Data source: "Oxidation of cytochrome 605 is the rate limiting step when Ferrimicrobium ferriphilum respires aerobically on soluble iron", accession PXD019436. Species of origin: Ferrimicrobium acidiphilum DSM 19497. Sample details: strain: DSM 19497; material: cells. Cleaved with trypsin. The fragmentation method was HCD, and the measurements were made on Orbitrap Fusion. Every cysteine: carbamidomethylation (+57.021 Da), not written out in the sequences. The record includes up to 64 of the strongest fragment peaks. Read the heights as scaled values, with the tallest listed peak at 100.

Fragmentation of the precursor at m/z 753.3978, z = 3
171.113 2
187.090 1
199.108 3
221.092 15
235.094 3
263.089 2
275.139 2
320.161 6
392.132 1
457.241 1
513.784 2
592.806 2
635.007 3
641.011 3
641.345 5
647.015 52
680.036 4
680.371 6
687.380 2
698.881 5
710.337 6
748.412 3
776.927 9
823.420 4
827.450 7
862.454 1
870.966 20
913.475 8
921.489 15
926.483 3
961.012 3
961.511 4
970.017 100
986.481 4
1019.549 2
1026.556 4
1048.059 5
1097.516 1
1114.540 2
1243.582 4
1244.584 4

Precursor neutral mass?
2257.172 Da, obtained as 3 × (m/z − 1.00728).

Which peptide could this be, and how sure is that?
  YGVPTSTGVLVRDPEAAVEAAR (99%)

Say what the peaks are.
{"y19++": 970.017, "y19+++": 647.015, "y17++": 870.966, "y18++": 921.489, "b2": 221.092, "y15++": 776.927, "y9": 913.475, "y16++": 827.450, "y20+++ isotope": 680.371, "b3": 320.161, "y13++": 698.881, "y21++": 1048.059, "y20+++": 680.036, "y19-NH3++": 961.511, "PT internal": 199.108, "y14++": 748.412, "y19-H2O++": 961.012, "AV internal": 171.113, "y11++": 592.806, "y7": 687.380, "y20++": 1019.549, "y9++": 457.241, "y17-NH3++": 862.454}
Probably mixed in: MMEQYLGEETFK/2 at m/z 753.34, with b2 263.089, b3 392.132, y6 710.337, y7 823.420, y8 986.481, y9 1114.540, y10 1243.582